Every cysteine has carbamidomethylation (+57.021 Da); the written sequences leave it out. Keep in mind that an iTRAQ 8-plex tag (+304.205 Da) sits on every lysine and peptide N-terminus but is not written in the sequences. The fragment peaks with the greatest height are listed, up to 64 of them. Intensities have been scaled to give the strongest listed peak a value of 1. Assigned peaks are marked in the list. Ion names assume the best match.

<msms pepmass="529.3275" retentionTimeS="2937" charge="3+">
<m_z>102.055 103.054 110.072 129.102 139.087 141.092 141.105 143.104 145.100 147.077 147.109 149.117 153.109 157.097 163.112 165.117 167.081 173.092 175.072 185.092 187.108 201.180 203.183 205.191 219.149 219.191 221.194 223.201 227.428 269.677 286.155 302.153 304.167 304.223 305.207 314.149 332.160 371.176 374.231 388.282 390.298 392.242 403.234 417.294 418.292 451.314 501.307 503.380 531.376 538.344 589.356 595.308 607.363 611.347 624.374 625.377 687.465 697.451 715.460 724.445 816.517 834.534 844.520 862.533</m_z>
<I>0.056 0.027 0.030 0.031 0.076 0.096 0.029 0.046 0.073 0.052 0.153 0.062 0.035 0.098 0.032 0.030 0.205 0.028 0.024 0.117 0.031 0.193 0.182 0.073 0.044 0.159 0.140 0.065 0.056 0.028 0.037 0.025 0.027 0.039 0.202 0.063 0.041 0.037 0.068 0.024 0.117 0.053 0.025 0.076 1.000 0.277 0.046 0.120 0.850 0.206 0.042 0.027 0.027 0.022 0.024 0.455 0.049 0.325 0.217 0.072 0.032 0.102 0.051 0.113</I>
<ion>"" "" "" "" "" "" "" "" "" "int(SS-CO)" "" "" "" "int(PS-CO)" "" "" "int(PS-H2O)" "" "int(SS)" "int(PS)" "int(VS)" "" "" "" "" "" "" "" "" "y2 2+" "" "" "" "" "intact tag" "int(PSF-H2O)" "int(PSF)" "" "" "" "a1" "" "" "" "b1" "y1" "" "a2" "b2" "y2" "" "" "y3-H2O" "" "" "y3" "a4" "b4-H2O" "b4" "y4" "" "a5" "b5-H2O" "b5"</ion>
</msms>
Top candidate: LLPSFVSSK 99%
Mods: only the fixed ones | Calculated mass: 1584.9701 Da | Precursor error: -5.9 ppm | Share of listed intensity explained: 68% | Backbone bonds with an ion: 7 of 8

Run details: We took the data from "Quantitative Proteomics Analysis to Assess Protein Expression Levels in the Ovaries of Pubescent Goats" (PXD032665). Organism(s): Capra hircus. Experimental condition: strain: Anhui white goat; material: ovary; itraq mix: prepubertal and pubertal ovaries. The proteins had been digested by trypsin. The data come from Q Exactive HF.